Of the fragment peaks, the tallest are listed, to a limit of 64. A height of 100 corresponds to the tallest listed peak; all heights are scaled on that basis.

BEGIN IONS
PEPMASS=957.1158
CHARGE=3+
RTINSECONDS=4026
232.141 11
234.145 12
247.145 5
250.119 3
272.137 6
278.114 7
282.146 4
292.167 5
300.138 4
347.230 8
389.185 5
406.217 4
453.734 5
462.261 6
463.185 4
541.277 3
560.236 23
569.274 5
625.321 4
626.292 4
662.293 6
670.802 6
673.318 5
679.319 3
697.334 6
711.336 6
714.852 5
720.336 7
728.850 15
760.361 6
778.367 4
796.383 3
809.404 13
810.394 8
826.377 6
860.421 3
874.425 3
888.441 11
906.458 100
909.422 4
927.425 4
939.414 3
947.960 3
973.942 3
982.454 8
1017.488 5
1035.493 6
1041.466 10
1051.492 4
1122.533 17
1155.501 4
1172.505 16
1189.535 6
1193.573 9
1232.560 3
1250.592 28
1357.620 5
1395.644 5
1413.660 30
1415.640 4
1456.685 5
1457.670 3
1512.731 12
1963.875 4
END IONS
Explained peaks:
* 234.15 = y2
* 347.23 = y3
* 462.26 = y4
* 625.32 = y5
* 809.40 = y7
* 906.46 = y8
* 453.73 = y8++
* 1035.49 = y9
* 1122.53 = y10
* 1193.57 = y11
* 1250.59 = y12
* 1413.66 = y13
* 1512.73 = y14
* 1232.56 = y22++
* 292.17 = b2
* 406.22 = b3
* 569.27 = b4
* 626.29 = b5
* 697.33 = b6
* 826.38 = b7
* 927.43 = b8
* 1041.47 = b9
* 1172.51 = b10
* 1357.62 = b11
* 679.32 = b11++
* 1456.69 = b12
* 728.85 = b12++
* 810.39 = b13++
* 1963.88 = b17
* 982.45 = b17++
* 888.44 = y8-H2O
* 1017.49 = y9-H2O
* 1395.64 = y13-H2O
* 389.19 = b3-NH3
* 909.42 = b8-H2O
* 670.80 = b11-NH3++
* 720.34 = b12-NH3++
* 973.94 = b17-NH3++
* 541.28 = a4
* 250.12 = internal-YN-CO
* 278.11 = internal-YN
* 282.15 = internal-PPS
* 463.19 = internal-PSYD
* 560.24 = internal-PPSYD
* 673.32 = internal-PPSYDL
Best candidate: KYNYGAETNMK(cam)VYGASEPPSYDLSK
Estimated probability: 90%
Other contenders: nothing close
Chemical formula: C127H189N31O43S
Precursor mass error: -0.7 ppm
Backbone bonds with an ion: 21 of 24
Protein's organism: Bombyx mori
Order taken from the database: K1-Y2, P19-S20, S24-K25

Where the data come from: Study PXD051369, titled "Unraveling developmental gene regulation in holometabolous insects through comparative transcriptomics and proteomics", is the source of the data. Source organism: Bombyx mori. Recorded for this sample: material: whole animal; time: egg, freshly laid (white); stage: egg. Proteolytic enzyme: trypsin. MS/MS on Orbitrap Exploris 480, fragmentation by HCD.